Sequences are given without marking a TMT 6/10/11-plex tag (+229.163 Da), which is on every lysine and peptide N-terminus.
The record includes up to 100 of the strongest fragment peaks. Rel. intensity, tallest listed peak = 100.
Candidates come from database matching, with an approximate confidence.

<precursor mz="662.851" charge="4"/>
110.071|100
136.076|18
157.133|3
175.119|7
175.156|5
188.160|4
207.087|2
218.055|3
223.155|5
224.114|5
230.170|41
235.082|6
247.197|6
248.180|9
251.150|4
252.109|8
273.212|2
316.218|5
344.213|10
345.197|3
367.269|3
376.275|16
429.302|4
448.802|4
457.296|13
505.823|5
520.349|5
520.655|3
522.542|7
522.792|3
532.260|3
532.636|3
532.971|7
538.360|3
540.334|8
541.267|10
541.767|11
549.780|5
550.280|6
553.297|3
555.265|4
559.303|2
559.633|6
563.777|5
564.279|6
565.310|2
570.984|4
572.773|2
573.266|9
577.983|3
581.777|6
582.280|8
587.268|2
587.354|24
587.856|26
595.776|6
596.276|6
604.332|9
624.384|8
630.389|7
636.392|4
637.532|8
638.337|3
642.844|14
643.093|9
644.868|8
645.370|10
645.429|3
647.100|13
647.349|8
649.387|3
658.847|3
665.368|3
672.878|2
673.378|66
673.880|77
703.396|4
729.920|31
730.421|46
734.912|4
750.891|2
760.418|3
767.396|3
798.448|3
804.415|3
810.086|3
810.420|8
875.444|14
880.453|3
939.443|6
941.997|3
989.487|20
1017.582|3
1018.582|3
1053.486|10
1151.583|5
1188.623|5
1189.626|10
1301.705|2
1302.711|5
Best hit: NLM(ox)YGDNHLGDYNYKK - high, 99%
Elemental formula: C110[13C]12H185N26[15N]3O34S; Backbone bonds with an ion: 14 of 15; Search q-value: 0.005; Protein: Protein CINCH (PF3D7_0407800, Q9U0K8); Location: 571-586; Observed mass: 2647.375 Da; Peptide ends: one end was not made by the enzyme; Residues the ladder does not order: G5-D6
Matched peaks:
m/z 376.275: y1
m/z 367.269: y2^2+
m/z 448.802: y3^2+
m/z 505.823: y4^2+
m/z 587.354: y5^2+
m/z 644.868: y6^2+
m/z 673.378: y7^2+
m/z 729.920: y8^2+
m/z 798.448: y9^2+
m/z 532.636: y9^3+
m/z 344.213: b1
m/z 457.296: b2
m/z 604.332: b3
m/z 767.396: b4
m/z 939.443: b6
m/z 1053.486: b7
m/z 595.776: b8^2+
m/z 540.334: b3-CH4SO
m/z 703.396: b4-CH4SO
m/z 760.418: b5-CH4SO
m/z 875.444: b6-CH4SO
m/z 989.487: b7-CH4SO
m/z 587.268: b8-NH3^2+
m/z 316.218: a1
m/z 429.302: a2
m/z 110.071: H immonium
m/z 136.076: Y immonium
m/z 230.170: whole tag
m/z 587.856: y5^2+ iso1
m/z 596.276: b8^2+ iso1
m/z 645.370: y6^2+ iso1
m/z 673.880: y7^2+ iso1
m/z 730.421: y8^2+ iso1

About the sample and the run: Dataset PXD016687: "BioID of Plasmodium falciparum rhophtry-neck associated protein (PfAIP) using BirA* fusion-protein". Sampled organism(s): Plasmodium falciparum. Schizont-stage infected erythrocytes purified, lysed; streptavidin pull-down of biotinylated proteins, on-bead trypsin digestion, TMT6plex labelling and pooling; nanoLC C18 (HSS T3), Q Exactive Plus, positive DDA. The sample: material: schizont-infected erythrocytes; genotype: PfAIP-2xFKBP-GFP with mCherry-FRB-BirA* ligase; extract: streptavidin enrichment of biotinylated proteins; method: TMT labelling, nanoLC-MS/MS Q Exactive Plus, positive DDA; mixed samples: rapalog-treated and untreated. The proteins underwent trypsin digestion.